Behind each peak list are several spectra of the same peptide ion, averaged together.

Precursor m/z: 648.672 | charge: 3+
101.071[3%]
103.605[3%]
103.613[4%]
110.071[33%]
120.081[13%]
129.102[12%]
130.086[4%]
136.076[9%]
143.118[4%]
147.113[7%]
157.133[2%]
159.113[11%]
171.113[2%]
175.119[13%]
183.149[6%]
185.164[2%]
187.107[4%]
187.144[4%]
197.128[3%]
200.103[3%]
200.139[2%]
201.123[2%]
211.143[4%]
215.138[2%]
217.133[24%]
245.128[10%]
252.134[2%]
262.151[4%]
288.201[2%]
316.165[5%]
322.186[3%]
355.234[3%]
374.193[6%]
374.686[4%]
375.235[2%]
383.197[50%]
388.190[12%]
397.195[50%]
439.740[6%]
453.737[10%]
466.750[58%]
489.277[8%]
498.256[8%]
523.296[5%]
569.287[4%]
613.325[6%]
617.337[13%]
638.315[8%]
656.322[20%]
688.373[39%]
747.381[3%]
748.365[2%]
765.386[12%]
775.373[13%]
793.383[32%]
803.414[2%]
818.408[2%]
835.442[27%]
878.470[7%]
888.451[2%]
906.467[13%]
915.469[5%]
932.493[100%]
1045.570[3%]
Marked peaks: imm Q at 101.071, imm H at 110.071, imm F at 120.081, a2 at 159.113, y1 at 175.119, internal LP-CO at 183.149, b2 at 187.107, internal AQ at 200.103, internal IS at 201.123, internal LP at 211.143, internal PF-CO at 217.133, internal PF at 245.128, y2 at 262.151, internal PFA at 316.165, y3 at 375.235, y8++ at 466.750, y4 at 489.277, b5-CH4SO at 498.256, y9++ at 523.296, y5 at 617.337, y6 at 688.373, y7-NH3 at 818.408, y7 at 835.442, y8-NH3 at 915.469, y8 at 932.493, y9 at 1045.570
Call: SVM(+15.99)IDVSH(+14.02)LPFAQNISR
Chance of being right: 0.99
Mods: oxidation on M3 and methylation on H8 | Molecular formula: C85H138N24O26S | Monoisotopic mass: 1942.9935 Da | Intensity explained: 55% | Order not shown by the fragments: S1-V2, M3-H8

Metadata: Organism of origin: Escherichia coli. Acquired with HCD fragmentation.